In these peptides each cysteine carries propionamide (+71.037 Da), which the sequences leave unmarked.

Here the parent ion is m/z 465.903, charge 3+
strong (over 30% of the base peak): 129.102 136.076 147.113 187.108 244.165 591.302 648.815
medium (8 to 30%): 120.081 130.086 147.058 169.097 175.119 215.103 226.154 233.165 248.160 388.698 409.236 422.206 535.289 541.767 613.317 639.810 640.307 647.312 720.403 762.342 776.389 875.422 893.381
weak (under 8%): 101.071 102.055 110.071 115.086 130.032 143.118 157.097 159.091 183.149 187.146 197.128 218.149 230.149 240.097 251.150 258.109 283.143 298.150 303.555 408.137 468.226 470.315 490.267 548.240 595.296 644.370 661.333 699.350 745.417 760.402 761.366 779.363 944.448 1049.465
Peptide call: VDVFREDLCTK
Confidence: almost certain, 99%
Could also be: none in contention
Mods: only the fixed ones
Chemical formula: C60H98N16O20S
Monoisotopic mass: 1394.6864 Da
Explained intensity: 52%
From protein: Proteasome activator complex subunit 1 (PSME1, Q4U5R3)
Protein's organism: Bos taurus
Order not fixed by the main ion series: F4-R5, E6-D7
Annotation:
* 147.113 = y1 +K
* 248.160 = y2 +T
* 422.206 = y3 +C
* 535.289 = y4 +L
* 779.363 = y6 +ED
* 541.767 = y8 2+ +FR
* 591.302 = y9 2+ +V
* 648.815 = y10 2+ +D
* 215.103 = b2 +VD
* 129.102 = y1-H2O
* 130.086 = y1-NH3
* 230.149 = y2-H2O
* 639.810 = y10-H2O 2+
* 640.307 = y10-NH3 2+
* 187.108 = a2
* 102.055 = E immonium
* 120.081 = F immonium

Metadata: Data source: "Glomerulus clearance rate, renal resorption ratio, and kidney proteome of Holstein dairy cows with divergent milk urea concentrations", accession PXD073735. The origin of the sample is Bos taurus. Sample conditions: strain: German Holstein; material: kidney cortex and medulla; medium: total mixed ration, 15% crude protein. Cleavage enzyme: trypsin. Source instrument: Q Exactive HF.